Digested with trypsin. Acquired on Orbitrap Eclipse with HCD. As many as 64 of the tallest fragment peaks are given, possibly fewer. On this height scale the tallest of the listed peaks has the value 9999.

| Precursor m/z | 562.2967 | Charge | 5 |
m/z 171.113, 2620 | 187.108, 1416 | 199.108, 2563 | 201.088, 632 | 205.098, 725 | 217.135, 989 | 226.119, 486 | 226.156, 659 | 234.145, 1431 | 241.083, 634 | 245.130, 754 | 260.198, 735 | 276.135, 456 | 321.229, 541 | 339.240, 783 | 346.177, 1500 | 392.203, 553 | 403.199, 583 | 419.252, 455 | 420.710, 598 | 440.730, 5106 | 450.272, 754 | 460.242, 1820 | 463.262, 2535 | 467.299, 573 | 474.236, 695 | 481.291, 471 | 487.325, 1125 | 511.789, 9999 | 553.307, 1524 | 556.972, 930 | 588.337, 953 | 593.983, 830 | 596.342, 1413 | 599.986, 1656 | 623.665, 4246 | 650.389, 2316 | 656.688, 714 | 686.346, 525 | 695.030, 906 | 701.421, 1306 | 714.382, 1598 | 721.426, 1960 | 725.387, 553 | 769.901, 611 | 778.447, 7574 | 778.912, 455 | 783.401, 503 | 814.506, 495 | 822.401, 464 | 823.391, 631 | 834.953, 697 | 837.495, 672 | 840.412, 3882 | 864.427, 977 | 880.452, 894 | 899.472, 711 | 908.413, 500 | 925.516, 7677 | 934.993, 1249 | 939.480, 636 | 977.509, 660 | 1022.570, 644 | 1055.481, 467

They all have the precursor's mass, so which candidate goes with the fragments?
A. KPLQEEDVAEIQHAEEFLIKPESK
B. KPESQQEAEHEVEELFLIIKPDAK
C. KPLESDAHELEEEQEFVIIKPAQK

The answer is A. b and y ion matches: 23 for A, 1 for B and 2 for C.

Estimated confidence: 99%
Interpreted peaks:
226.156	b2+
234.145	y2+
321.229	b3-H2O+
339.240	b3+
420.710	b7++
450.272	b4-NH3+
460.242	y4+
467.299	b4+
481.291	y8++
556.972	y14+++
588.337	y5+
596.342	b5+
599.986	y15+++
623.665	y16+++
656.688	y17+++
695.030	y18+++
701.421	y6+
714.382	y12++
725.387	b6+
769.901	y13-NH3++
814.506	y7+
822.401	b7-H2O+
823.391	b7-NH3+
834.953	y14++
840.412	b7+
899.472	y15++
934.993	y16++
939.480	b8+
Likely also present: TPFGAYGGLLK/2 at m/z 562.31, with b2+ 199.108, y2+ 260.198, b3+ 346.177, b4+ 403.199, b5+ 474.236, y5+ 487.325, y6+ 650.389, y7+ 721.426, y8+ 778.447, b9+ 864.427, y9+ 925.516, b10+ 977.509, y10+ 1022.570